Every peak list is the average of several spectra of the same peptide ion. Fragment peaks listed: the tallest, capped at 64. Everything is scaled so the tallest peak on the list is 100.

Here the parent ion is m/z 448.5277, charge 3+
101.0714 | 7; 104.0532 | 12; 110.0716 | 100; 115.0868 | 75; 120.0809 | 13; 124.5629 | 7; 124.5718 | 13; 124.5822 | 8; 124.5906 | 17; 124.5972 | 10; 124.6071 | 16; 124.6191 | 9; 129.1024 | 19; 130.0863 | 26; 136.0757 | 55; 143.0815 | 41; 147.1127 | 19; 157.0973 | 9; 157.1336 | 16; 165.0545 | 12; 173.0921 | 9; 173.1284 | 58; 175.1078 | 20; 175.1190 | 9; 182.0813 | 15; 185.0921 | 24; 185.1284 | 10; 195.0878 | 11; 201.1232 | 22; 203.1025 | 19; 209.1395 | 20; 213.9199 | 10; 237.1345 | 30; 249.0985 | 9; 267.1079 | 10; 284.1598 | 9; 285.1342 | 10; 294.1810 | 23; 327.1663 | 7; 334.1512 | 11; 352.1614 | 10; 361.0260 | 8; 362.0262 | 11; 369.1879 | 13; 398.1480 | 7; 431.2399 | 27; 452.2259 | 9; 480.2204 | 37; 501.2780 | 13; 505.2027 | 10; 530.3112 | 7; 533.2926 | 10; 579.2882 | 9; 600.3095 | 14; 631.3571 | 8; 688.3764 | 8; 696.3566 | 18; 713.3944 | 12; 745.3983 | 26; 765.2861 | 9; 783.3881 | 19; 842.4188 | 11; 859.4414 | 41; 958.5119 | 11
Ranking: {"HVDQVMEHGEY": "high, 99%"}
Modified residues: none
Explained intensity: 29%
Bond coverage: 6 of 10
From protein: Transcription-repair-coupling factor (mfd, P30958)
Protein positions: 152-162
Protein's organism: Escherichia coli
Residues the ladder does not order: H1-V2, M6-E7, H8-E10
Assigned peaks: 101.0714 -> immonium Q, 104.0532 -> immonium M, 110.0716 -> immonium H, 136.0757 -> immonium Y, 182.0813 -> y1, 209.1395 -> a2, 237.1345 -> b2, 334.1512 -> b3-H2O, 352.1614 -> b3, 398.1480 -> int(MEH), 452.2259 -> a4, 480.2204 -> b4, 505.2027 -> y4, 579.2882 -> b5, 765.2861 -> y6

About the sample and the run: Sample species: Escherichia coli. Precursors were fragmented using HCD.